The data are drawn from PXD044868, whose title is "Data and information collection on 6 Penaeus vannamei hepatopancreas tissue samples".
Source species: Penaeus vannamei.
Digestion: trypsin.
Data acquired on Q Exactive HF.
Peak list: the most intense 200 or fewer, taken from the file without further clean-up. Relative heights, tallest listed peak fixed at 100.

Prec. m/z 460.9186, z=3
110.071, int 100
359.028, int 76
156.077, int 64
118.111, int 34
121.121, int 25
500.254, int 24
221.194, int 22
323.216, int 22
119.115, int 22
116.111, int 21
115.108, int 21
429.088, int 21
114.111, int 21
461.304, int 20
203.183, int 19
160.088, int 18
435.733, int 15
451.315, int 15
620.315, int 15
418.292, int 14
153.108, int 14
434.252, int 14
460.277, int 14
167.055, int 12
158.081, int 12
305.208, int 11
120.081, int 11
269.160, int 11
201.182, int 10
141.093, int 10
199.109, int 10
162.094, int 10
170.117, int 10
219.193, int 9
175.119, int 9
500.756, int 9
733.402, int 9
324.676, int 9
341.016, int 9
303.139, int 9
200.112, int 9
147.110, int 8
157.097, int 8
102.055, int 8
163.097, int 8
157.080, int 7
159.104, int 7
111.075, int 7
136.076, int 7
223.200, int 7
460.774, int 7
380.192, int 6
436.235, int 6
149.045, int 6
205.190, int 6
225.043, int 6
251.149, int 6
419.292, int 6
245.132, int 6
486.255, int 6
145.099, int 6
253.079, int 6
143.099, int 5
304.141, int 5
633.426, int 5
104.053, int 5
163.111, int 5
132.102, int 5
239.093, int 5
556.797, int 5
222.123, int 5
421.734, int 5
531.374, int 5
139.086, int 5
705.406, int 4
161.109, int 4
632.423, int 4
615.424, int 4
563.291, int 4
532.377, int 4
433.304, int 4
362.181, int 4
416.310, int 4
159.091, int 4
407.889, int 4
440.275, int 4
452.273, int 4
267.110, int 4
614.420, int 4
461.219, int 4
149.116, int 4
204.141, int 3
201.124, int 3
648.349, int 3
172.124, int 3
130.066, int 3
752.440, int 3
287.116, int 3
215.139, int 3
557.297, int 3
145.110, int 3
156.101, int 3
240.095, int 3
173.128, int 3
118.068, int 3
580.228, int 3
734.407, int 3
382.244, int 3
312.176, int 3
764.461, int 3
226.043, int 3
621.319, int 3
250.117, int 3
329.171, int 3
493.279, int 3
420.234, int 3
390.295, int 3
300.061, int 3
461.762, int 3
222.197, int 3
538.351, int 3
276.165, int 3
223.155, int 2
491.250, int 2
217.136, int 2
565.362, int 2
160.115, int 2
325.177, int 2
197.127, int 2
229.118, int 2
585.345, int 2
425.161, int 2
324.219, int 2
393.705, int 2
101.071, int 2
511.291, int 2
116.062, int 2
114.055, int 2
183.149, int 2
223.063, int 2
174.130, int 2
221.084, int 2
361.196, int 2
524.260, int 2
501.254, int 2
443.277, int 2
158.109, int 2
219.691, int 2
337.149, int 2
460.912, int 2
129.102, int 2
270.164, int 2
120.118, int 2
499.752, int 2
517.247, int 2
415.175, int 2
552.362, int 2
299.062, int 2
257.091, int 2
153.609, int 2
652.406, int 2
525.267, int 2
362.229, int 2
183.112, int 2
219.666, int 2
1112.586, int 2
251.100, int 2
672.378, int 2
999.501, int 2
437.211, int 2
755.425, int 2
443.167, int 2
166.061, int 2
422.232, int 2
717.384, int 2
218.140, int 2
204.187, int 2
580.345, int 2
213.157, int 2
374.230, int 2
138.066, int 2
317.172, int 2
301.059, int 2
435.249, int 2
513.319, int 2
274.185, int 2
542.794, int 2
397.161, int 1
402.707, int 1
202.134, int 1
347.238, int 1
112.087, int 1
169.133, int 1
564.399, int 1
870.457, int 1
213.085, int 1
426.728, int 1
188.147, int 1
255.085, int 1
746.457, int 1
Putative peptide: (+304.21)-EEGLHELHI, confident
Monoisotopic mass: 1379.7352 Da | Bond coverage: 8 of 8 | Protein's organism: Penaeus vannamei | Precursor neutral mass: 1379.734 Da | Cleavage: one end was not made by the enzyme | Order not fixed by the main ion series: none
Annotation: 102.06: imm E | 110.07: imm H | 111.08: imm H 13C | 114.11: reporter ion | 115.11: reporter ion | 116.11: reporter ion | 118.11: reporter ion | 119.12: reporter ion | 120.12: reporter ion | 121.12: reporter ion | 132.10: y1 | 251.15: y2-18 | 269.16: y2 | 270.16: y2 13C | 324.68: y5^2+ | 325.18: y5^2+ 13C | 362.18: int. LHE-18 | 380.19: int. LHE | 382.24: y3 | 426.73: b5-18^2+ | 434.25: b1 | 435.73: b5^2+ | 436.24: b5^2+ 13C | 437.21: int. EGLH | 491.25: b6-18^2+ | 493.28: y4-18 | 500.25: b6^2+ | 500.76: b6^2+ 13C | 501.25: b6^2+ 13C2 | 511.29: y4 | 517.25: int. HELH | 556.80: b7^2+ | 557.30: b7^2+ 13C | 563.29: b2 | 620.32: b3 | 621.32: b3 13C | 648.35: y5 | 705.41: a4 | 733.40: b4 | 734.41: b4 13C | 870.46: b5 | 999.50: b6 | 1112.59: b7